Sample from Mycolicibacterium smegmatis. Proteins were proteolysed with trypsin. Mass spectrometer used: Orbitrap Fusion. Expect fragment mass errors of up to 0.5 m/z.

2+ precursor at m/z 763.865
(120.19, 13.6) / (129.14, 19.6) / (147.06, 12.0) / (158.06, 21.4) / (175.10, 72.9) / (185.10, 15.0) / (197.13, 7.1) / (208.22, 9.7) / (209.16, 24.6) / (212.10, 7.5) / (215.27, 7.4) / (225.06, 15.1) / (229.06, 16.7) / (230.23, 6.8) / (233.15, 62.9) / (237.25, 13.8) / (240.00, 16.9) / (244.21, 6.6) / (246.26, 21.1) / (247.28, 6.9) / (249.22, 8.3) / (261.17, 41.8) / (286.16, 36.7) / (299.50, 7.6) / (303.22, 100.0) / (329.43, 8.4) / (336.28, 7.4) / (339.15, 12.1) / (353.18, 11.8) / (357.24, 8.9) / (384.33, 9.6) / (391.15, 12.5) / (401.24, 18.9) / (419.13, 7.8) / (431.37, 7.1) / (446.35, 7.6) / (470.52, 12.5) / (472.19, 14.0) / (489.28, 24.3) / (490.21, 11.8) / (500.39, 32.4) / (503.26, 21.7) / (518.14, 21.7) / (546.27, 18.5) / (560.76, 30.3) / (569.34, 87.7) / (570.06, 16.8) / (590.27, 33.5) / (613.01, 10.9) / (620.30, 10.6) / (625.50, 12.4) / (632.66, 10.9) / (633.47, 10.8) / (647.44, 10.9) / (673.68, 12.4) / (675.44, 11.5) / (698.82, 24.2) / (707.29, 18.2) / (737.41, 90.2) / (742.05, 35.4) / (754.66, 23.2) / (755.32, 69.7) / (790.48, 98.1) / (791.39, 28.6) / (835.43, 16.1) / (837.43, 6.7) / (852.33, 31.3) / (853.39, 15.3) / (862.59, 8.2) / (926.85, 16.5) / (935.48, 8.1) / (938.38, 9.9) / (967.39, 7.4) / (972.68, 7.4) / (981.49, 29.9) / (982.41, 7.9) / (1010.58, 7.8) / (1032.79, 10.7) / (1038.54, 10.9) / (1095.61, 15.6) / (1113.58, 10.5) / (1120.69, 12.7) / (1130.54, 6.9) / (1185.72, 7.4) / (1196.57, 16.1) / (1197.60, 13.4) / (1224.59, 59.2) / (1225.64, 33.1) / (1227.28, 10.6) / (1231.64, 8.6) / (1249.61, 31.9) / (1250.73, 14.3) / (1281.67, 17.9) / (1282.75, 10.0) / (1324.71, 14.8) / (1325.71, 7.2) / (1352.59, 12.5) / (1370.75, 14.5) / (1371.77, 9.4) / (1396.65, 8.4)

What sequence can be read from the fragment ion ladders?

Precursor record: m/z 763.865 | charge 2+ | neutral mass 1525.715 Da.

y ions in order from the C-terminus, measured from water plus a proton (19.018):
y1 175.10: +156.08 = R
y2 246.26: +71.16 = A
y3 303.22: +56.96 = G
y? 489.28: +186.06 = a gap that may be W, or A + D, or E + G, or S + V (this step gives no order)
y? 590.27: +100.99 = T
y? 737.41: +147.14 = F
y? 852.33: +114.92 = D
y? 981.49: +129.16 = E
Interval from the last y ion to the full peptide (MH+): 545.23 = a gap, left open

b ions, from the N-terminus, starting at a proton (1.007):
b2 261.17: +260.16 = a gap that may be E + M, or F + L/I, or L/I + M(+15.99), or P + Y (this step gives no order)
b4 546.27: +285.10 = a gap that may be E + R, or V + W (this step gives no order)
b5 675.44: +129.17 = E
b6 790.48: +115.04 = D
b8 1038.54: +248.06 = a gap that may be F + T, or M(+15.99) + T (this step gives no order)
b9 1095.61: +57.07 = G
b10 1224.59: +128.98 = E
b11 1281.67: +57.08 = G
b12 1352.59: +70.92 = A
From the end of the b ladder to the whole peptide (MH+, less water): 156.12 = R

These steps get as far as {260.16}{285.10}EDFTGEGAR, leaving the gaps open.

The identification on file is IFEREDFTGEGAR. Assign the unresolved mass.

260.16: IF, 260.152 by calculation
285.10: ER, 285.144 by calculation
Peptide mass: 1525.716 Da (calculated).

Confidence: almost certain, 99%
Assigned peaks: {"y(3)": 303.22, "b(6)": 790.48, "y(7)": 737.41, "y(10)^2": 569.34, "y(1)": 175.10, "precursor-H2O^2": 755.32, "a(2)": 233.15, "b(10)": 1224.59, "b(2)": 261.17, "y(3)-NH3": 286.16, "y(6)": 590.27, "b(10)+i": 1225.64, "y(11)-NH3": 1249.61, "y(8)": 852.33, "y(9)": 981.49, "b(6)+i": 791.39, "y(5)": 489.28, "y(2)": 246.26, "b(4)": 546.27, "b(11)": 1281.67, "y(8)-NH3": 835.43, "a(10)": 1196.57, "b(9)": 1095.61, "y(8)+i": 853.39, "y(11)-NH3+i": 1250.73, "imm(F)": 120.19, "b(12)": 1352.59, "b(5)": 675.44, "b(10)^2": 613.01, "b(8)": 1038.54, "a(5)": 647.44, "b(11)+i": 1282.75, "y(12)-NH3": 1396.65, "y(9)+i": 982.41, "a(8)": 1010.58, "b(2)-NH3": 244.21}